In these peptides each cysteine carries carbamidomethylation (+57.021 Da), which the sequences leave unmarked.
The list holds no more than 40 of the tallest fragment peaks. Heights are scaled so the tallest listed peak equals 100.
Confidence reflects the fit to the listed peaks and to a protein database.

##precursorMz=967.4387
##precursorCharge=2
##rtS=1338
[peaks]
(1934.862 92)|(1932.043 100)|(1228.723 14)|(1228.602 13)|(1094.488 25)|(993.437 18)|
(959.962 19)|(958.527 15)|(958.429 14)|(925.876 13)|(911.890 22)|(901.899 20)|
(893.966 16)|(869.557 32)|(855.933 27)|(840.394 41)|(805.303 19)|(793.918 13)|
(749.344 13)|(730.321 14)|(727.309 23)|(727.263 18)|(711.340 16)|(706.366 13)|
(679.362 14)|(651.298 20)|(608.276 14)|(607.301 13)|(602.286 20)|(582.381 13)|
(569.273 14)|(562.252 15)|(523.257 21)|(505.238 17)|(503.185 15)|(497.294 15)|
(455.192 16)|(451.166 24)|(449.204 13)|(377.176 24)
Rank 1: IYGDFMITEDMLQSDR, very likely, 90%
Mods: none | Cleavages seen: 6 of 15 | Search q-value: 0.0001 | Measured neutral mass: 1932.863 Da | Residues the ladder does not order: I1-D4, F5-M6, E9-L12, S14-R16
Fragment assignments: 377.18 = y3 +SDR; 505.24 = y4 +Q; 993.44 = y8; 1094.49 = y9 +T; 449.20 = b4; 727.31 = b6 +FM; 840.39 = b7 +I; 901.90 = y15-H2O++; 958.43 = prec-H2O++; 451.17 = internal GDFM

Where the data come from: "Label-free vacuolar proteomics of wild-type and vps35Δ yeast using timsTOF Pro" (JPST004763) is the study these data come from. The sample analysed here came from Saccharomyces cerevisiae. Protease used: trypsin. Tandem mass spectra were obtained on timsTOF Pro.